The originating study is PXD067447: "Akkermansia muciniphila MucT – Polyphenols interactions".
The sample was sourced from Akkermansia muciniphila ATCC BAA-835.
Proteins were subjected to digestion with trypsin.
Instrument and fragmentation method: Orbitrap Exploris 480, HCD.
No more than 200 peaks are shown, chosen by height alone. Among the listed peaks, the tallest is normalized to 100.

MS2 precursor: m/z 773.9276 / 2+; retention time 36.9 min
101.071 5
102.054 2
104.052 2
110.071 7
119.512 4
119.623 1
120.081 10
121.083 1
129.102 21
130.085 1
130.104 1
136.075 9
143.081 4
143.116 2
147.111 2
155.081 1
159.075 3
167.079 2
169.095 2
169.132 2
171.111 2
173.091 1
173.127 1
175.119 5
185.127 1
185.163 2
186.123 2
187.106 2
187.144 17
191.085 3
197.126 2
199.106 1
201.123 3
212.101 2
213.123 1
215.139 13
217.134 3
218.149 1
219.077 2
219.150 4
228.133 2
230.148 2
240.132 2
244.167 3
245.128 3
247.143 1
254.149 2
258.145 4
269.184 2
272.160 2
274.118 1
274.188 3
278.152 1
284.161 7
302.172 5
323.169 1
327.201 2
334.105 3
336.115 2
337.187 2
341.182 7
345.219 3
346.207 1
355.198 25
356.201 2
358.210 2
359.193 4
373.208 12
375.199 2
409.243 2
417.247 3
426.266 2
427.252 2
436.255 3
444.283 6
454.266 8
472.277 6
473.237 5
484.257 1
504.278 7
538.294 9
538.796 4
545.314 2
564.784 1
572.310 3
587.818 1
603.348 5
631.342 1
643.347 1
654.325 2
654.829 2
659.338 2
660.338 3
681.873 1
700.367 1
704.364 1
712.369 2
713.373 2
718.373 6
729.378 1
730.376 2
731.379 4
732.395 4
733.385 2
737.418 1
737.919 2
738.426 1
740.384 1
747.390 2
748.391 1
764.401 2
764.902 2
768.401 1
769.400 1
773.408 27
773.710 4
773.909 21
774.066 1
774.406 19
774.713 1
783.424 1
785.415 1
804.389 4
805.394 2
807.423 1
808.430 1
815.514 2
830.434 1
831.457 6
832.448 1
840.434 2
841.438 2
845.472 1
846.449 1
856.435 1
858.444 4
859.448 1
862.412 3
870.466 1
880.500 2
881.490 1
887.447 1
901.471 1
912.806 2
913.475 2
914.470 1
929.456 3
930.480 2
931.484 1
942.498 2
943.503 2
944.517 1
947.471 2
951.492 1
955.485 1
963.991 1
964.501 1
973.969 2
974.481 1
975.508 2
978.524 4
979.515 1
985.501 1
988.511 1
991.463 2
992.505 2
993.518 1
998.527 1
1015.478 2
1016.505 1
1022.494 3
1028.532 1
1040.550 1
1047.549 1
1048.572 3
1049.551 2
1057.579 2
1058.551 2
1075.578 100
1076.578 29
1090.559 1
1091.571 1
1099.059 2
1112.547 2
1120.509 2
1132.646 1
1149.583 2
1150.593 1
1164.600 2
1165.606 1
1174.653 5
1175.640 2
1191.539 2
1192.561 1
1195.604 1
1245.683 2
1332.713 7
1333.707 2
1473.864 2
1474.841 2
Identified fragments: 147.11 y1 | 218.15 y2 | 346.21 y3 | 417.25 y4 | 504.28 y5 | 603.35 y6 | 718.37 y7 | 831.46 y8 | 978.52 y9 | 1075.58 y10 | 538.29 y10 2+ | 1174.65 y11 | 1245.68 y12 | 1332.71 y13 | 215.14 b2 | 302.17 b3 | 373.21 b4 | 472.28 b5 | 129.10 y1-H2O | 130.09 y1-NH3 | 201.12 y2-NH3 | 700.37 y7-H2O | 1058.55 y10-NH3 | 197.13 b2-H2O | 284.16 b3-H2O | 355.20 b4-H2O | 454.27 b5-H2O | 187.14 a2 | 444.28 a5 | 143.12 internal-AV-CO | 159.08 internal-SA | 171.11 internal-AV | 187.11 internal-VS | 217.13 internal-PF-CO | 240.13 internal-SAV-H2O | 245.13 internal-PF | 254.15 internal-LSA-H2O | 258.15 internal-SAV | 272.16 internal-LSA | 358.21 internal-PFL | 473.24 internal-PFLD | 572.31 internal-PFLDV | 659.34 internal-PFLDVS | 101.07 imm. Q | 120.08 imm. F | 121.08 imm. F iso1 | 130.10 y1-H2O iso1 | 356.20 b4-H2O iso1 | 538.80 y10 2+ iso1 | 1076.58 y10 iso1 | 1333.71 y13 iso1
Rank 1: TLSAVPFLDVSAQAK (prob. 0.99)
Calculated monoisotopic mass: 1545.8403 Da
Precursor error: +0.3 ppm
Matched intensity: 52%
Source protein: O-antigen ligase-related domain-containing protein (Amuc_0168, B2ULW8)
Location: 312-326
Protein's organism: Akkermansia muciniphila
Order taken from the database: T1-L2